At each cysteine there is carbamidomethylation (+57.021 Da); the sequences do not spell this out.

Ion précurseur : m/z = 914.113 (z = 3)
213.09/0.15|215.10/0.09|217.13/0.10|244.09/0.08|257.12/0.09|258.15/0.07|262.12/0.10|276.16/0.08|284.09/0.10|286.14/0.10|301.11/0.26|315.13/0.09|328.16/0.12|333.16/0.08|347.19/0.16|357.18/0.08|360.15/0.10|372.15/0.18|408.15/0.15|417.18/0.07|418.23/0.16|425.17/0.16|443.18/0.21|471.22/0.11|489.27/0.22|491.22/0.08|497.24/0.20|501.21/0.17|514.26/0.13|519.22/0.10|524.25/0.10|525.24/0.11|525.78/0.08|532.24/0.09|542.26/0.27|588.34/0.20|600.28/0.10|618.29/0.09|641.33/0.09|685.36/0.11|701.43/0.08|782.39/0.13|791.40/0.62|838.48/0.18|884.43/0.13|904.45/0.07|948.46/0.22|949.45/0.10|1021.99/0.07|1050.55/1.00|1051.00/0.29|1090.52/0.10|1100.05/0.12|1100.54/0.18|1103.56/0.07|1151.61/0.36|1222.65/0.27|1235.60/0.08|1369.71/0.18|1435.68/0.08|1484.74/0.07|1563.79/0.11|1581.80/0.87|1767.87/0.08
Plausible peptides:
1. AAGQDVVGFGAGEPDFATPDHIVAAAEK, 99%
Matched intensity: 75%
Bonds covered: 19 of 27
Measured neutral mass: 2739.317 Da
Assigned peaks: 1050.55 y10 | 1581.80 y15 | 791.40 y15^2 | 1151.61 y11 | 542.26 b6 | 1222.65 y12 | 301.11 internal-GQD | 948.46 y19^2 | 489.27 y5 | 588.34 y6 | 1100.54 y22^2 13C | 1369.71 y13 | 838.48 y8 | 425.17 b5-H2O | 347.19 y3 | 418.23 y4 | 213.09 internal-PD | 884.43 y17^2 | 514.26 a6 | 782.39 y15-H2O^2 | 1100.05 y22^2 | 328.16 b4 | 685.36 y13^2 | 1563.79 y15-H2O | 525.24 b6-NH3 | 360.15 internal-PDF | 524.25 b6-H2O | 262.12 internal-GFG | 315.13 internal-GAGE | 257.12 internal-AGQ | 641.33 b7 | 215.10 internal-DV | 532.24 internal-PDFAT | 1767.87 y17 | 333.16 internal-GFGA | 276.16 y2 | 701.43 y7 | 525.78 y10^2 | 244.09 internal-QD | 258.15 y2-H2O | 1021.99 y20^2 | 1484.74 y14

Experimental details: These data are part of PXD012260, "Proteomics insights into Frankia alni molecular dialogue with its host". Sample origin: Frankia alni ACN14a. Experimental condition: strain: ACN14a. Peptides were produced with trypsin as the protease. Recorded on Q Exactive.